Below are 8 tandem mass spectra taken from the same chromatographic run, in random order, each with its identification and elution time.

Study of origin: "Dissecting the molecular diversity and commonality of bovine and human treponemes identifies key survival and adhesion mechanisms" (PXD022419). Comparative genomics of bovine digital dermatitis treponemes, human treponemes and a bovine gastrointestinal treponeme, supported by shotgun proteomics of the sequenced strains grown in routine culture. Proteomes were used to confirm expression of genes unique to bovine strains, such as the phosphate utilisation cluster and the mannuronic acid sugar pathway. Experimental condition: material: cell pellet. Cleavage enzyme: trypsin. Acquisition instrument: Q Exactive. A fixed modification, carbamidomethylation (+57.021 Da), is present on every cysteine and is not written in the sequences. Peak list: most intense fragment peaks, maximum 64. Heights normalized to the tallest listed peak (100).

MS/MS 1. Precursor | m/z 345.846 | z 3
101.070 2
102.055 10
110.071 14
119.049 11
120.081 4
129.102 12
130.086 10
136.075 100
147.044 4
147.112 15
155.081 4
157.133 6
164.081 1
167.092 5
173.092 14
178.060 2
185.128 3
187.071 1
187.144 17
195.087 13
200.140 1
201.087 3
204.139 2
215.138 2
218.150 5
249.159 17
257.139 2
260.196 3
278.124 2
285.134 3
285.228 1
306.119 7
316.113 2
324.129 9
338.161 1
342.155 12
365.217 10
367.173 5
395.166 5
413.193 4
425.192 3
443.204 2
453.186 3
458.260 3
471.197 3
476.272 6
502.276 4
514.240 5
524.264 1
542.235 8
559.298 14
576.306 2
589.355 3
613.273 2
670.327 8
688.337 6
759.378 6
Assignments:
- 147.112: y1
- 218.150: y2
- 365.217: y3
- 502.276: y4
- 559.298: y5
- 688.337: y6
- 759.378: y7
- 129.102: y1-H2O
- 130.086: y1-NH3
- 200.140: y2-H2O
- 670.327: y6-H2O
- 249.159: a2
- 157.133: internal IA-CO
- 167.092: internal GH-CO
- 173.092: internal AE-CO
- 185.128: internal IA
- 187.071: internal EG
- 195.087: internal GH
- 201.087: internal AE
- 257.139: internal HF-CO
- 285.134: internal HF
- 306.119: internal EGH-H2O
- 324.129: internal EGH
- 342.155: internal GHF
- 395.166: internal AEGH
- 413.193: internal GHFA
- 471.197: internal EGHF
- 102.055: immonium E
- 110.071: immonium H
- 120.081: immonium F
- 136.075: immonium Y
Interpretation: YIAEGHFAK, confident, 99%
Recorded at 28.2 min

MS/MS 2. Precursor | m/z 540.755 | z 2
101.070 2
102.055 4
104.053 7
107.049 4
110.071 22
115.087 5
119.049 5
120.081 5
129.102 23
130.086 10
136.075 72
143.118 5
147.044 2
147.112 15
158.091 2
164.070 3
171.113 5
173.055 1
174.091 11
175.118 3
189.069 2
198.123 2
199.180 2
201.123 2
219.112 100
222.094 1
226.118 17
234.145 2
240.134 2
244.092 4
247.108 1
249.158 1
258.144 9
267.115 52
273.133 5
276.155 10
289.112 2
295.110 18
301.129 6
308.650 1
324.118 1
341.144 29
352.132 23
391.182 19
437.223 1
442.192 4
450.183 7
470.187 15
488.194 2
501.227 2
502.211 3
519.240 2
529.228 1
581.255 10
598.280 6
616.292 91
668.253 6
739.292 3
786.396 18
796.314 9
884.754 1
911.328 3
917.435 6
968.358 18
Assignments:
- 147.112: y1
- 276.155: y2
- 391.182: y3
- 519.240: y4
- 616.292: y5
- 308.650: y5^2+
- 786.396: y7
- 917.435: y8
- 295.110: b2
- 352.132: b3
- 129.102: y1-H2O
- 130.086: y1-NH3
- 258.144: y2-H2O
- 501.227: y4-H2O
- 502.211: y4-NH3
- 598.280: y5-H2O
- 267.115: a2
- 143.118: internal GL-CO
- 171.113: internal GL
- 189.069: internal MG
- 198.123: internal PQ-CO
- 226.118: internal PQ
- 244.092: internal QD
- 341.144: internal PQD
- 470.187: internal PQDE
- 101.070: immonium Q
- 102.055: immonium E
- 104.053: immonium M
- 136.075: immonium Y
Interpretation: YMGLPQDEK, confident, 99%
Recorded at 39.7 min

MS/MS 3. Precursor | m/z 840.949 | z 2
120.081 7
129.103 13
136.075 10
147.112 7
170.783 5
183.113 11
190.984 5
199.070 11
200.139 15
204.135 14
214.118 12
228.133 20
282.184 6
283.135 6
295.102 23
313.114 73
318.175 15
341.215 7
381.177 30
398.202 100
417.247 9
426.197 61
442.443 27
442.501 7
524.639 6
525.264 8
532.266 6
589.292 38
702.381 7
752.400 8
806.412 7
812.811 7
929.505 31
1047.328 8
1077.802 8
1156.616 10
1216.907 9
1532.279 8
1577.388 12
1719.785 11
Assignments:
- 147.112: y1
- 204.135: y2
- 318.175: y3
- 417.247: y4
- 532.266: y5
- 589.292: y6
- 702.381: y7
- 929.505: y9
- 1156.616: y11
- 199.070: b2
- 313.114: b3
- 426.197: b4
- 525.264: b5
- 752.400: b7
- 129.103: y1-H2O
- 295.102: b3-H2O
- 398.202: a4
- 200.139: internal NI-CO
- 214.118: internal VN
- 228.133: internal NI
- 341.215: internal INL
Interpretation: [Gln->pyro-Glu]-QSNIVNINLLGDVNGK, confident, 99%
Recorded at 75.8 min

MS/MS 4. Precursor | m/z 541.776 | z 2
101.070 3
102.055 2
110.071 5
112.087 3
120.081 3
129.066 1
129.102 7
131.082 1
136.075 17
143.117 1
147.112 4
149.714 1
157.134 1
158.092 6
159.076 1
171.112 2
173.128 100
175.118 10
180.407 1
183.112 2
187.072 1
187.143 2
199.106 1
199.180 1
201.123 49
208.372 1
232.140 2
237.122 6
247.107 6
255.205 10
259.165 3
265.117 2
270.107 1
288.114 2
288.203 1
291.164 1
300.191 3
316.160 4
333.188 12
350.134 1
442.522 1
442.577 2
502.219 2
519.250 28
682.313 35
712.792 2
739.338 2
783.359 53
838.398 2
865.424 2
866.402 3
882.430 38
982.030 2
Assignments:
- 175.118: y1
- 232.140: y2
- 333.188: y3
- 519.250: y5
- 682.313: y6
- 783.359: y7
- 882.430: y8
- 201.123: b2
- 300.191: b3
- 158.092: y1-NH3
- 316.160: y3-NH3
- 502.219: y5-NH3
- 183.112: b2-H2O
- 173.128: a2
- 131.082: internal TG-CO
- 159.076: internal TG
- 187.072: internal GE
- 237.122: internal TY-CO
- 247.107: internal TY-H2O
- 265.117: internal TY
- 350.134: internal YGE
- 102.055: immonium E
- 112.087: immonium R-NH3
- 136.075: immonium Y
Interpretation: SIVTYGETGR, confident, 99%
Recorded at 35.7 min

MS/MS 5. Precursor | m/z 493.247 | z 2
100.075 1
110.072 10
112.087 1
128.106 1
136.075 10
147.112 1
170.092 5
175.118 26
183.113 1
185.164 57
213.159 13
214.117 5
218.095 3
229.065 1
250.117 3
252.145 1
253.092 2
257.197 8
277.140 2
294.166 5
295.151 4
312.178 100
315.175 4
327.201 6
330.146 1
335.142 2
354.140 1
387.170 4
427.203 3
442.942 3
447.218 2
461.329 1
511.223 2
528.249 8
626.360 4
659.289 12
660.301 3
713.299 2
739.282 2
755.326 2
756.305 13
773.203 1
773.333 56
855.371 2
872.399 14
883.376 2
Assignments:
- 175.118: y1
- 312.178: y2
- 427.203: y3
- 528.249: y4
- 659.289: y5
- 330.146: y5^2+
- 773.333: y6
- 387.170: y6^2+
- 872.399: y7
- 213.159: b2
- 327.201: b3
- 294.166: y2-H2O
- 295.151: y2-NH3
- 511.223: y4-NH3
- 755.326: y6-H2O
- 756.305: y6-NH3
- 855.371: y7-NH3
- 185.164: a2
- 214.117: internal VN
- 253.092: internal DH
- 354.140: internal TDH
- 110.072: immonium H
- 112.087: immonium R-NH3
Interpretation: IVNMTDHR, confident, 99%
Recorded at 23.3 min

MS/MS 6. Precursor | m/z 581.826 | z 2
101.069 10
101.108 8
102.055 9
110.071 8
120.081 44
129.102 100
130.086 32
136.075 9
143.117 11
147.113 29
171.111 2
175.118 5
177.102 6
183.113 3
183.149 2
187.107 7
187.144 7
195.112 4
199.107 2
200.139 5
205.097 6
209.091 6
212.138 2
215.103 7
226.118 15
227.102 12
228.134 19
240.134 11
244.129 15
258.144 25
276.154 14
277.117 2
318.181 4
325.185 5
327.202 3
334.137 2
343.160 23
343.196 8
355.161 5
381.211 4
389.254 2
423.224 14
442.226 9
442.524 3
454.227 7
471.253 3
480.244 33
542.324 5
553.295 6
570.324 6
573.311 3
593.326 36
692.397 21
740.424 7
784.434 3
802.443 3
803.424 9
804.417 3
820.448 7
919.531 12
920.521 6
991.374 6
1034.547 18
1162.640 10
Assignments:
- 147.113: y1
- 276.154: y2
- 423.224: y3
- 480.244: y4
- 593.326: y5
- 692.397: y6
- 820.448: y7
- 919.531: y8
- 1034.547: y9
- 244.129: b2
- 343.196: b3
- 471.253: b4
- 570.324: b5
- 740.424: b7
- 129.102: y1-H2O
- 130.086: y1-NH3
- 258.144: y2-H2O
- 802.443: y7-H2O
- 803.424: y7-NH3
- 226.118: b2-H2O
- 227.102: b2-NH3
- 325.185: b3-H2O
- 454.227: b4-NH3
- 553.295: b5-NH3
- 101.108: a1
- 542.324: a5
- 573.311: precursor-NH3^2+
- 1162.640: precursor
- 143.117: internal LG-CO
- 171.111: internal LG
- 177.102: internal GF-CO
- 187.107: internal DV-CO
- 200.139: internal VQ-CO
- 205.097: internal GF
- 215.103: internal DV
- 228.134: internal VQ
- 277.117: internal FE
- 318.181: internal LGF
- 327.202: internal VQV
- 334.137: internal GFE
- 343.160: internal DVQ
- 442.226: internal DVQV
- 101.069: immonium Q
- 102.055: immonium E
- 120.081: immonium F
Interpretation: KDVQVLGFEK, confident, 99%
Recorded at 39.8 min

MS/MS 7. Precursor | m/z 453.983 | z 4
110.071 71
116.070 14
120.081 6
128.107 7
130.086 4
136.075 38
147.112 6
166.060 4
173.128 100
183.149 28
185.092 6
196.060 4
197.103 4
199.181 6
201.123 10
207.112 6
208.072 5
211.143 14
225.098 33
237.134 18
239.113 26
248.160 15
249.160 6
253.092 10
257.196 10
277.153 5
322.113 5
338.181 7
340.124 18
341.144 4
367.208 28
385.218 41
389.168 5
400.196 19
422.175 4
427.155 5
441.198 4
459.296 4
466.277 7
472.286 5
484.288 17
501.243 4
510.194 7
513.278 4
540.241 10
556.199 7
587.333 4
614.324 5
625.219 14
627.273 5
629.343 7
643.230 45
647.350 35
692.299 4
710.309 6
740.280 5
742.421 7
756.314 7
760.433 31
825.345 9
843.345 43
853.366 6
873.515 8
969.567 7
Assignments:
- 147.112: y1
- 248.160: y2
- 385.218: y3
- 484.288: y4
- 647.350: y5
- 760.433: y6
- 873.515: y7
- 201.123: b2
- 540.241: b5
- 627.273: b6
- 843.345: b8
- 422.175: b8^2+
- 130.086: y1-NH3
- 116.070: y2-NH3^2+
- 367.208: y3-H2O
- 466.277: y4-H2O
- 629.343: y5-H2O
- 742.421: y6-H2O
- 710.309: b7-H2O
- 173.128: a2
- 183.149: internal PL-CO
- 197.103: internal SH-CO
- 211.143: internal PL
- 225.098: internal SH
- 237.134: internal VH
- 239.113: internal HT
- 249.160: internal LY-CO
- 253.092: internal HD
- 277.153: internal LY
- 322.113: internal SHD-H2O
- 338.181: internal LSH
- 340.124: internal SHD
- 400.196: internal YVH
- 427.155: internal SHDS
- 501.243: internal YVHT
- 513.278: internal LYVH
- 110.071: immonium H
- 136.075: immonium Y
Interpretation: SLSHDSTDPLLYVHTK, confident, 99%
Recorded at 43.2 min

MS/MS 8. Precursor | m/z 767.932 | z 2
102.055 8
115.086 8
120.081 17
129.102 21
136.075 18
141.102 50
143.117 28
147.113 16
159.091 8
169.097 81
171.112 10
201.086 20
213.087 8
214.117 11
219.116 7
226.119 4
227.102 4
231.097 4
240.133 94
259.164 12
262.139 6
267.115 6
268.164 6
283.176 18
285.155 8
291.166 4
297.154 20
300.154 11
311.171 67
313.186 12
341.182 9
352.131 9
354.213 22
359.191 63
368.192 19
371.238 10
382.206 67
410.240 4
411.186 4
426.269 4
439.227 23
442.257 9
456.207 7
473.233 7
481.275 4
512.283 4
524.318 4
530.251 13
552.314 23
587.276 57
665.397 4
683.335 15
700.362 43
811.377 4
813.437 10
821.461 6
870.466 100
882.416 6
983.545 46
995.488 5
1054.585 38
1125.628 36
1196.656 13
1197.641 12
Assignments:
- 147.113: y1
- 262.139: y2
- 359.191: y3
- 473.233: y4
- 530.251: y5
- 587.276: y6
- 700.362: y7
- 813.437: y8
- 870.466: y9
- 983.545: y10
- 1054.585: y11
- 1125.628: y12
- 1196.656: y13
- 171.112: b2
- 268.164: b3
- 410.240: b5
- 481.275: b6
- 552.314: b7
- 665.397: b8
- 129.102: y1-H2O
- 341.182: y3-H2O
- 456.207: y4-NH3
- 683.335: y7-NH3
- 143.117: a2
- 524.318: a7
- 141.102: internal PA-CO
- 169.097: internal PA
- 213.087: internal PD
- 214.117: internal AAA
- 240.133: internal PAA
- 285.155: internal AAAA
- 311.171: internal PAAA
- 313.186: internal AAIG
- 382.206: internal PAAAA
Interpretation: GIPAAAAIGIIGGNPDK, confident, 99%
Recorded at 60.8 min